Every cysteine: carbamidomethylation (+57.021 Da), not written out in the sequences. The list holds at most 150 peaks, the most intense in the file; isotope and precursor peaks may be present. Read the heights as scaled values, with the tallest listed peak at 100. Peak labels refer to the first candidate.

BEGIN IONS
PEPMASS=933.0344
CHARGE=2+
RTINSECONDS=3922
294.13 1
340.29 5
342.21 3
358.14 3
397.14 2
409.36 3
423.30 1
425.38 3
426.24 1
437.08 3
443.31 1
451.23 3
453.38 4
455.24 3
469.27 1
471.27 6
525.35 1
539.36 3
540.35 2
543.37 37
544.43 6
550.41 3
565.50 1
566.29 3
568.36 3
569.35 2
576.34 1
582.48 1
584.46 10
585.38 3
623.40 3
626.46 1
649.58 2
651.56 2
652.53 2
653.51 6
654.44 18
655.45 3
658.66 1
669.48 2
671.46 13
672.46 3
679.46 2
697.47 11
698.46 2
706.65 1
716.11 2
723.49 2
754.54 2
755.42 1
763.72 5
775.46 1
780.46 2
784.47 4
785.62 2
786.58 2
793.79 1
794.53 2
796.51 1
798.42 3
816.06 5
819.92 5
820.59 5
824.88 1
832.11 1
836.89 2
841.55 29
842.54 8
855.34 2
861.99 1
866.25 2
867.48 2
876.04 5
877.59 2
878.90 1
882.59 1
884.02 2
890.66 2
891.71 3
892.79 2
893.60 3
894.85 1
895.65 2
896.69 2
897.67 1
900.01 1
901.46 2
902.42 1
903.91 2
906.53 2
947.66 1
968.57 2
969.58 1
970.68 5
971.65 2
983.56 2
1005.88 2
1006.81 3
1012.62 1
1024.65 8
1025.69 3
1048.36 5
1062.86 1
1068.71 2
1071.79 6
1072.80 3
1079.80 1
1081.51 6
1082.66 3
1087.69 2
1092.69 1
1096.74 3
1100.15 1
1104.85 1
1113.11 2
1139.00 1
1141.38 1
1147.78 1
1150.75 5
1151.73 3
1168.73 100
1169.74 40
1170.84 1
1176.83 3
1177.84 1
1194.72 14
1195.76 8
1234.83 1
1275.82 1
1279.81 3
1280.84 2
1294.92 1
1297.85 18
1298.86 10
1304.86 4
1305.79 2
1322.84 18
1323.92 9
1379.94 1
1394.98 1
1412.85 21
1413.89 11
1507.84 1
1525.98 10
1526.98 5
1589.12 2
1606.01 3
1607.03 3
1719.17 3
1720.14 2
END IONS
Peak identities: y5 at 543.37; y6 +Q at 671.46; y7 +I at 784.47; y8 +G at 841.55; y9 +E at 970.68; y10 +T at 1071.79; y11 +P at 1168.73; y12 +E at 1297.85; y13 +D at 1412.85; y14 +L at 1525.98; b3 +LLI at 340.29; b4 +L at 453.38; b5 +D at 568.36; b6 +E at 697.47; b8 +PT at 895.65; b9 +E at 1024.65; b11 +GI at 1194.72; b12 +Q at 1322.84; b15 +PSV at 1606.01; b16 +I at 1719.17; y6-H2O at 653.51; y6-NH3 at 654.44; y11-H2O at 1150.75; y12-H2O at 1279.81; b5-H2O at 550.41; b6-H2O at 679.46; b8-H2O at 877.59; b12-H2O at 1304.86; a4 at 425.38; a6 at 669.48; y5 isotope at 544.43; y6-NH3 isotope at 655.45; y6 isotope at 672.46; b6 isotope at 698.46; y8 isotope at 842.54; y9 isotope at 971.65; b9 isotope at 1025.69; y10 isotope at 1072.80; y11 isotope at 1169.74; b11 isotope at 1195.76; y12-H2O isotope at 1280.84; y12 isotope at 1298.86; b12 isotope at 1323.92; y13 isotope at 1413.89; y14 isotope at 1526.98; b15 isotope at 1607.03; b16 isotope at 1720.14
Possible identities:
1) LLILDEPTEGIQPSVIK | very high, 99%
Monoisotopic mass: 1864.0557 Da

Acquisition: Proteolysis was carried out with trypsin. Fragments were measured at unit resolution, so match them within 0.5 m/z.